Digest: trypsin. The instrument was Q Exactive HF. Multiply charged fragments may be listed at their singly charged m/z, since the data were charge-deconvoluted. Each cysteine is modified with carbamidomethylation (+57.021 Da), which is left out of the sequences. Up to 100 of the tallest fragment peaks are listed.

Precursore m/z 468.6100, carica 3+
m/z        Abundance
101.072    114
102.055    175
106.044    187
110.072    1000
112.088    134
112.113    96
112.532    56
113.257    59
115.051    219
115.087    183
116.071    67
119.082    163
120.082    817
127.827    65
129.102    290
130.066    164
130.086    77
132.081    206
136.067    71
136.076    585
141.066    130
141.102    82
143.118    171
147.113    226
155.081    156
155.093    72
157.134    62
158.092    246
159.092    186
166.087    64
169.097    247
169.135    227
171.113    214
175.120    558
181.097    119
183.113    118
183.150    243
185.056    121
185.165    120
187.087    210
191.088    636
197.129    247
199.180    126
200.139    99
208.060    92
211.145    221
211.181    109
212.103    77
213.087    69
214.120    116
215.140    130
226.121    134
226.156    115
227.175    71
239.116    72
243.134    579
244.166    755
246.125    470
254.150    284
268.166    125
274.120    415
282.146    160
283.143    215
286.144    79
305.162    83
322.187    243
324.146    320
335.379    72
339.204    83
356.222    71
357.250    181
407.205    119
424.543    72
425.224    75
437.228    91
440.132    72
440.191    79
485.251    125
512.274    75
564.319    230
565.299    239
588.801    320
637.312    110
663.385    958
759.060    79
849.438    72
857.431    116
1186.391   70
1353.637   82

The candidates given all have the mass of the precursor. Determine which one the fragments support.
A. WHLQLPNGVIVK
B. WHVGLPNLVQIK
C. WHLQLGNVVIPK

(C)
Matching b and y ions: 5 for A, 3 for B and 8 for C.

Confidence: firm
Interpreted peaks: Imm-Q at 101.072, Imm-H at 110.072, y1-H2O at 129.102, y1-NH3 at 130.086, y1 at 147.113, Imm-W at 159.092, y2-H2O at 226.156, y2 at 244.166, b4(2+) at 283.143, b2 at 324.146, y3 at 357.250, b7(2+) at 425.224, b3 at 437.228, b7 at 849.438